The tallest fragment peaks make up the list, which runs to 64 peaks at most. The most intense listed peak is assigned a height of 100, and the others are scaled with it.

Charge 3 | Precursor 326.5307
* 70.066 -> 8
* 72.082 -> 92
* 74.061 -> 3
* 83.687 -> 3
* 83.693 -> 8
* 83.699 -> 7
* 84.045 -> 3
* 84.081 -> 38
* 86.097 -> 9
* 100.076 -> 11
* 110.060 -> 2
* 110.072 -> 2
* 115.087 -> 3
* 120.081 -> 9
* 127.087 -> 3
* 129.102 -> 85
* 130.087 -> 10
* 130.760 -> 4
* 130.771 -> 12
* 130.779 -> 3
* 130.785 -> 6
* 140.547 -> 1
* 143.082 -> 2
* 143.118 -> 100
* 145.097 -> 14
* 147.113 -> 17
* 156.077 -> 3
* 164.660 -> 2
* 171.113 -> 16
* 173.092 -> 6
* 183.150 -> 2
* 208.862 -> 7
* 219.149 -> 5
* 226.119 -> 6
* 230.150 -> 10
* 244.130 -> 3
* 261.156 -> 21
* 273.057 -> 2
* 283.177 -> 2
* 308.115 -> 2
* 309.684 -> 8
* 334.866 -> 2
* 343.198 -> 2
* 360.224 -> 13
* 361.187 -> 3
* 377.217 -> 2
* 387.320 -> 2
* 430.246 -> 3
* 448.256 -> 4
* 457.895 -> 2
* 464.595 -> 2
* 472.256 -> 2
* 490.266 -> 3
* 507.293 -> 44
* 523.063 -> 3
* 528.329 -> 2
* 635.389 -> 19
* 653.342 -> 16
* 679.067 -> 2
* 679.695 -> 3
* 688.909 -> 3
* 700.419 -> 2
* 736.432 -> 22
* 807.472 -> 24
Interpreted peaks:
y1 147.113
y1 2+ 74.061
y2 261.156
y3 360.224
y4 507.293
y5 635.389
y6 736.432
y7 807.472
b2 171.113
b4 343.198
b6 2+ 309.684
y1-H2O 129.102
y1-NH3 130.087
y2-NH3 244.130
y4-NH3 490.266
a2 143.118
internal AT-CO 145.097
internal AT 173.092
internal TK 230.150
internal FVN 361.187
internal TKF 377.217
internal ATKF 448.256
V immonium 72.082
K-NH3 immonium 84.081
F immonium 120.081
Shortlist:
  AVATKFVNK (confidence 99%)
Modified residues: none | Molecular formula: C45H76N12O12 | Precursor mass error: -0.3 ppm | Cleavages seen: 7 of 8 | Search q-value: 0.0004 | Species: Homo sapiens | Precursor neutral mass: 976.570 Da | Stretches of unproven order: A1-V2

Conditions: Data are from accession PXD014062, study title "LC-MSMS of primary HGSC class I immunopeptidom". The sample was taken from Homo sapiens. Experimental condition: material: ovarian tumor tissue; clinical group: high-grade serous ovarian carcinoma; extract: MHC class I immunoprecipitated peptides (W6/32). The peptides under study were measured in the absence of a protease digestion step. Spectrometer: Q Exactive HF.